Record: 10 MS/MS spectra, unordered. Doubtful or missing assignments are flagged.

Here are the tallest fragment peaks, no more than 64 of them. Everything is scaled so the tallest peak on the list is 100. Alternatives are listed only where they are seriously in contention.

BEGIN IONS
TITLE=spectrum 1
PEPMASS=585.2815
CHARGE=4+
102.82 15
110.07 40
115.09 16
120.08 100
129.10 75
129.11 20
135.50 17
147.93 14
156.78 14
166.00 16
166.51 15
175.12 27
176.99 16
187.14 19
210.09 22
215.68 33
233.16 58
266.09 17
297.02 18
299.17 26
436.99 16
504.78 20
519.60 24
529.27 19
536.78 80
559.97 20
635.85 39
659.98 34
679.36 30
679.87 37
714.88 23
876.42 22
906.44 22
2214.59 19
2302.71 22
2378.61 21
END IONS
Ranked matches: unidentified
Precursor neutral mass: 2337.097 Da

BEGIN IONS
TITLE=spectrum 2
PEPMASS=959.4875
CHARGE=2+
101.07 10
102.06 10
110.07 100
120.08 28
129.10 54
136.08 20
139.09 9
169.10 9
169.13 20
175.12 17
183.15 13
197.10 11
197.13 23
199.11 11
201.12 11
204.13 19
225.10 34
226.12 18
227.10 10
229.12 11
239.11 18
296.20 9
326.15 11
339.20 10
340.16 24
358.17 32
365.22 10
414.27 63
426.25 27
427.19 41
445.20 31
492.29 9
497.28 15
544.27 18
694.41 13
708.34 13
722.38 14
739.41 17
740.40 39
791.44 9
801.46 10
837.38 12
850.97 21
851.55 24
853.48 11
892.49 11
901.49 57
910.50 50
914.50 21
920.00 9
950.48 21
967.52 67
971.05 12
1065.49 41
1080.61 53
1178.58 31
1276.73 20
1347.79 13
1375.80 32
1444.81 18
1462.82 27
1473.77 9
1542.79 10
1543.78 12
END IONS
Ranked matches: {"S[Phospho]RLSAIEIDIPVVSHTT": "50%", "SRLS[Phospho]AIEIDIPVVSHTT": "45%"}
Same sequence; the site is what is uncertain.
Precursor neutral mass: 1916.960 Da
Marked peaks (top candidate):
- 102.06: y_1-H2O
- 110.07: imm H
- 169.13: int(PV-CO)
- 197.10: int(SH-CO)
- 197.13: int(PV)
- 201.12: int(LS)
- 225.10: int(SH)
- 229.12: int(ID)
- 239.11: int(HT)
- 296.20: int(PVV)
- 326.15: int(SHT)
- 340.16: y_3-H2O
- 358.17: y_3
- 426.25: b_4-H3PO4
- 427.19: y_4-H2O
- 445.20: y_4
- 497.28: b_5-H3PO4
- 544.27: y_5
- 708.34: b_6
- 722.38: y_7-H2O
- 739.41: b_7-H3PO4
- 740.40: y_7
- 837.38: b_7
- 850.97: b_16-H3PO4++
- 853.48: y_8
- 910.50: parent-H3PO4++
- 950.48: b_8
- 967.52: b_9-H3PO4
- 1065.49: b_9
- 1080.61: b_10-H3PO4
- 1178.58: b_10
- 1276.73: b_12-H3PO4
- 1375.80: b_13-H3PO4
- 1462.82: b_14-H3PO4
- 1473.77: b_13
- 1542.79: b_14-H2O
- 1543.78: b_14-NH3

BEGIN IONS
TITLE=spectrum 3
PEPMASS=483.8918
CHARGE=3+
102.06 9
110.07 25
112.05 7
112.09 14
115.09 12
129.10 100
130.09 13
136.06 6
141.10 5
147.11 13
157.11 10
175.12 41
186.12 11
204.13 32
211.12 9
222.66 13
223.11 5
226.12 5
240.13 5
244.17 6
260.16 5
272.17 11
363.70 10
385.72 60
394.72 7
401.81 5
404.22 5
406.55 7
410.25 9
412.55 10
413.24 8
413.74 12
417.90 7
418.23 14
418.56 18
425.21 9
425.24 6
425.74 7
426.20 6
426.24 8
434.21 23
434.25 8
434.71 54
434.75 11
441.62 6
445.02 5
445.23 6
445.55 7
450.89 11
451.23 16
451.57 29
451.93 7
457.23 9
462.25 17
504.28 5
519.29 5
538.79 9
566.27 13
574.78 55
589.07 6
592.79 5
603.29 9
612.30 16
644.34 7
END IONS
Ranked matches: no peptide assigned
Precursor neutral mass: 1448.654 Da

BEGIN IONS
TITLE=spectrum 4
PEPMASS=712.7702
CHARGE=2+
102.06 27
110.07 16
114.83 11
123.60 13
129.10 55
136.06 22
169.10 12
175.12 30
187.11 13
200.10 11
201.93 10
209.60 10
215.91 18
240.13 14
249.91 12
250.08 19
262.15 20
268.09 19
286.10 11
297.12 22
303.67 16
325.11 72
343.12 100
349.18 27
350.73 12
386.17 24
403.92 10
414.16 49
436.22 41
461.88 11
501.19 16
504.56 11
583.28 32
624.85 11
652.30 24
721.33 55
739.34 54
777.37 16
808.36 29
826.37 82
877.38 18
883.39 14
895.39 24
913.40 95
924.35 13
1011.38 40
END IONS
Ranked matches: unidentified
Precursor neutral mass: 1423.526 Da

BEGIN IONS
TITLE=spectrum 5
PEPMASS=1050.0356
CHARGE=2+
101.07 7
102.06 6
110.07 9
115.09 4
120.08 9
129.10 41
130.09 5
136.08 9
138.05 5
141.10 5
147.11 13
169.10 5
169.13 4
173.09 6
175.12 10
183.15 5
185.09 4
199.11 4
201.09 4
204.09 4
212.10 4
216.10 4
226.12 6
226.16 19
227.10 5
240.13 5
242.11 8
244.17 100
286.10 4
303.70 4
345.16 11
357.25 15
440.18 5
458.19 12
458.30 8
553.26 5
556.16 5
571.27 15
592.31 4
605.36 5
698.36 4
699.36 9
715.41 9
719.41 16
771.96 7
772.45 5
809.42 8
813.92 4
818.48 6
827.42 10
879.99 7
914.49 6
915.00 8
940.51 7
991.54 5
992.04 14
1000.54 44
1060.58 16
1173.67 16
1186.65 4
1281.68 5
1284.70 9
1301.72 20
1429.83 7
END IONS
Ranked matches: no peptide assigned
Precursor neutral mass: 2098.057 Da

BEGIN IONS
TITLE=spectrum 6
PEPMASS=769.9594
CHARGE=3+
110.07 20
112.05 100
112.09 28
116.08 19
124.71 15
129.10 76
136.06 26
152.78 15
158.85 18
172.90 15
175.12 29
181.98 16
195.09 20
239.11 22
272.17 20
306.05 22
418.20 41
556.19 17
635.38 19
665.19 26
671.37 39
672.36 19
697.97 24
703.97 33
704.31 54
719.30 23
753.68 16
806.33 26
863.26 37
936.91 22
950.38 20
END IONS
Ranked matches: none found
Precursor neutral mass: 2306.856 Da

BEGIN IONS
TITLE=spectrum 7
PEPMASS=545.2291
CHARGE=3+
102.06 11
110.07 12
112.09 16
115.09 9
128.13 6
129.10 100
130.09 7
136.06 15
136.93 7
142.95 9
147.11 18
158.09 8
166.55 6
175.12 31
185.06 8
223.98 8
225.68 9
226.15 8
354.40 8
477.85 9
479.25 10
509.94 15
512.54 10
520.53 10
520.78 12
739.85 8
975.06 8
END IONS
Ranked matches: unknown
Precursor neutral mass: 1632.665 Da

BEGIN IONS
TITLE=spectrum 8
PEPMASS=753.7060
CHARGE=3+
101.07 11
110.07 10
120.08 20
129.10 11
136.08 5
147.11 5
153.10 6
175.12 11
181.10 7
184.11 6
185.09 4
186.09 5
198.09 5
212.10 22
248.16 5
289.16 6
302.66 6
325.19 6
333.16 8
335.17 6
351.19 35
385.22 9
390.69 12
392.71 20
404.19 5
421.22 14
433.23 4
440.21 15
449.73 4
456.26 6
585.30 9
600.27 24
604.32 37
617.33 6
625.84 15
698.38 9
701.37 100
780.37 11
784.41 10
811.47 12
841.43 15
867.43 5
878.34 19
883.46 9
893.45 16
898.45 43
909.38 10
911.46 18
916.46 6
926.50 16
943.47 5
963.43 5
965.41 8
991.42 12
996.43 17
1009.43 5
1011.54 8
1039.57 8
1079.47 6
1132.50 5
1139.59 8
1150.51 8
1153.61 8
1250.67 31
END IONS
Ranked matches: {"SRESAS[Phospho]PTIPNLDLLEAHTK": "65%", "S[Phospho]RESASPTIPNLDLLEAHTK": "15%", "SRES[Phospho]ASPTIPNLDLLEAHTK": "15%"}
Same sequence; the site is what is uncertain.
Precursor neutral mass: 2258.096 Da
Marked peaks (top candidate):
- 110.07: imm H
- 129.10: y_1-H2O
- 147.11: y_1
- 184.11: y_3-H2O++
- 248.16: y_2
- 325.19: int(IPN)
- 385.22: y_3
- 440.21: int(PNLD)
- 456.26: y_4
- 585.30: y_5
- 600.27: b_6-H3PO4
- 617.33: y_11-NH3++
- 625.84: y_11++
- 698.38: y_6
- 811.47: y_7
- 878.34: b_8-H2O
- 911.46: b_9-H3PO4
- 926.50: y_8
- 991.42: b_9-H2O
- 1009.43: b_9
- 1039.57: y_9
- 1153.61: y_10
- 1250.67: y_11

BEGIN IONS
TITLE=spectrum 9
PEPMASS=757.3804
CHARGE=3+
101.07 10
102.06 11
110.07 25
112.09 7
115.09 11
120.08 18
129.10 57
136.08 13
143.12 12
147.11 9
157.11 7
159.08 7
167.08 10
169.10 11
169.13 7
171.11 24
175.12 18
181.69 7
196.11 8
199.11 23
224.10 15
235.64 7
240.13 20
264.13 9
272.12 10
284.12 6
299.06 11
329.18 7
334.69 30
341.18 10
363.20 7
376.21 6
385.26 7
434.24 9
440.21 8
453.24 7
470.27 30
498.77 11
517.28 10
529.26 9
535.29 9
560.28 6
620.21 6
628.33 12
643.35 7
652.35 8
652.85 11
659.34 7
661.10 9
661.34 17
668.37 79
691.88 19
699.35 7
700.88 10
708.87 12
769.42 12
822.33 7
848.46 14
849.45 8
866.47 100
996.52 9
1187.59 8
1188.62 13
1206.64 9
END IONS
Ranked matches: no confident match
Precursor neutral mass: 2269.119 Da

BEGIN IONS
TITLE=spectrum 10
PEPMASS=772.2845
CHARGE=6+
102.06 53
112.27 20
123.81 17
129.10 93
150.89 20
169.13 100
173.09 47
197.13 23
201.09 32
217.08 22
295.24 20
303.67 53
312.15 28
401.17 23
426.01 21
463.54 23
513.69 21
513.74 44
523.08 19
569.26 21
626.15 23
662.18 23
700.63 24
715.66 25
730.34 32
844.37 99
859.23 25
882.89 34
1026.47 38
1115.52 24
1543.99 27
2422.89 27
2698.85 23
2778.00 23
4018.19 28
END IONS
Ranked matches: unassigned
Precursor neutral mass: 4627.663 Da

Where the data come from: Material from Homo sapiens was analysed. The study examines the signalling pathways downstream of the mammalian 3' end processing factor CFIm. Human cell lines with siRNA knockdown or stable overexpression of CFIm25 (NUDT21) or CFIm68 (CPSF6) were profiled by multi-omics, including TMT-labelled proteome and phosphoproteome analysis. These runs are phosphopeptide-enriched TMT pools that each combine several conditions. The spectra were recorded on Q Exactive HF.